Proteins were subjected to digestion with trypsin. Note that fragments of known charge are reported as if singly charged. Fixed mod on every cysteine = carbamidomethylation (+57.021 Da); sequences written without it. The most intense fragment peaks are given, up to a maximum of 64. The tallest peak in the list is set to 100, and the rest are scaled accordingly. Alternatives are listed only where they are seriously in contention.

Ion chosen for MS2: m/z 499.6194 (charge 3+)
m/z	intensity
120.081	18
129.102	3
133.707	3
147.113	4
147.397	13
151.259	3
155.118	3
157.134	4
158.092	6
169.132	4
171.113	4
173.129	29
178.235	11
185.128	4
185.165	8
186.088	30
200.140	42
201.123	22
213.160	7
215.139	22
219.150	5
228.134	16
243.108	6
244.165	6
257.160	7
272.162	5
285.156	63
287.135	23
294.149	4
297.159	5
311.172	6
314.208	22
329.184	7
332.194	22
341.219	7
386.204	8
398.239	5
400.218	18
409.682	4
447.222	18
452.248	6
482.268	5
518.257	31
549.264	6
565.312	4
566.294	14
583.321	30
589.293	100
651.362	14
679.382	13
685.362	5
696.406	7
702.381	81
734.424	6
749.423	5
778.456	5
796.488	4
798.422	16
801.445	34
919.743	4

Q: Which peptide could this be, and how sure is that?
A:
1. NLIANGLVLAADGQK (prob. 0.99)

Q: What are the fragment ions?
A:
y6: 589.293
y7: 702.381
int(NGL): 285.156
a2: 200.140
y8: 801.445
y5: 518.257
int(AN): 186.088
b6: 583.321
y3: 332.194
y4: 447.222
b2: 228.134
b6-NH3: 566.294
b7-NH3: 679.382
int(LV-CO): 185.165
y2-H2O: 257.160
int(LV): 213.160
b3: 341.219
b7: 696.406
int(ANG): 243.108
int(AN-CO): 158.092
b8-NH3: 778.456
y7-NH3: 685.362
int(IA): 185.128
b6-H2O: 565.312
y1: 147.113
int(IA-CO): 157.134
int(GL): 171.113
y1-H2O: 129.102